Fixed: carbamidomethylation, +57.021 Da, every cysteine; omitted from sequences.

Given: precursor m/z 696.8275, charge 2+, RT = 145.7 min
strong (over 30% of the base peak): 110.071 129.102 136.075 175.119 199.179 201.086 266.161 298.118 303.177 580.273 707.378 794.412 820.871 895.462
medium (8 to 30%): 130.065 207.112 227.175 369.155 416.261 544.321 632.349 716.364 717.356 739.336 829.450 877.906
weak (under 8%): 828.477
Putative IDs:
1) [-17.0265]-QWAETSYQIQR (confidence 0.99)
Cleavages seen: 9 of 10 | Protein match: Phosphoribosylformylglycinamidine synthase (purL, Q88P16) | Species: Pseudomonas putida | Observed mass: 1391.640 Da | Residues the ladder does not order: Q1-W2
Peaks accounted for:
136.075  immonium Y
175.119  y1+
201.086  AE internal
298.118  b2+
303.177  y2+
369.155  b3+
416.261  y3+
544.321  y4+
707.378  y5+
794.412  y6+
895.462  y7+

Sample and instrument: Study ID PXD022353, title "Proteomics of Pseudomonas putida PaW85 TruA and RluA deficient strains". Taxonomy: Pseudomonas putida KT2440. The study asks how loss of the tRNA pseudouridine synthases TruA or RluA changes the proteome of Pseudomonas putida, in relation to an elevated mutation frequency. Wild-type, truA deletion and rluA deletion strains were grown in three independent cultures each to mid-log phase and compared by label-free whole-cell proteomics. Conditions of this sample: strain: PaW85 (KT2440 isogenic); material: whole cells; genotype: wild type; medium: M9 glucose + casamino acids; time: mid-log phase. The digesting enzyme was trypsin. What were the spectra measured on? LTQ Orbitrap XL.